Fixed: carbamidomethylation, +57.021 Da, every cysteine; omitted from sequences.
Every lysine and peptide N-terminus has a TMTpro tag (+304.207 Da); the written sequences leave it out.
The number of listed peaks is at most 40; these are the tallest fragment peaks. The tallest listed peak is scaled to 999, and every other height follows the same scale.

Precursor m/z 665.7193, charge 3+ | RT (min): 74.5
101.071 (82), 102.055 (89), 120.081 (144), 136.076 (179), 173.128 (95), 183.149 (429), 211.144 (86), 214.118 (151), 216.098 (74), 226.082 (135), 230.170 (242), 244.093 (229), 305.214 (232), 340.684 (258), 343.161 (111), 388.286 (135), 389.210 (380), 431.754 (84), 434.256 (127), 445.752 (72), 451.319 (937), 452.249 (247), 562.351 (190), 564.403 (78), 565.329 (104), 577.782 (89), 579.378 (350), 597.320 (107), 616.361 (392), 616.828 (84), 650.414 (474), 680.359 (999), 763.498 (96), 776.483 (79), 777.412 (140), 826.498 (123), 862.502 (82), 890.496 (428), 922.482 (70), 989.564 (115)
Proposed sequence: M(ox)IDPIVNELAQK
Probability: 99%
Alternative assignments: n/a
Precursor error: -0.3 ppm
Cleavages seen: 10 of 11
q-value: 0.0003
Precursor neutral mass: 1994.136 Da
Peak assignments:
680.359 → b3
451.319 → y1
650.414 → y3
183.149 → int PI-CO
890.496 → b5
616.361 → b3-CH4SO
579.378 → y2
452.249 → b1
305.214 → intact tag
244.093 → int NE
562.351 → y2-NH3
214.118 → int VN
777.412 → b4
226.082 → int NE-H2O
826.498 → b5-CH4SO
989.564 → b6
343.161 → int VNE
565.329 → b2
763.498 → y4
102.055 → imm E
211.144 → int PI
862.502 → a5
101.071 → imm Q
216.098 → int NE-CO

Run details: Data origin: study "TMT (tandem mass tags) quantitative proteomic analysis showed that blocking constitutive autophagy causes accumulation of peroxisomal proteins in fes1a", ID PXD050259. The specimen is from Arabidopsis thaliana. The enzyme used for digestion was trypsin. Fragmentation: HCD; instrument: Q Exactive HF.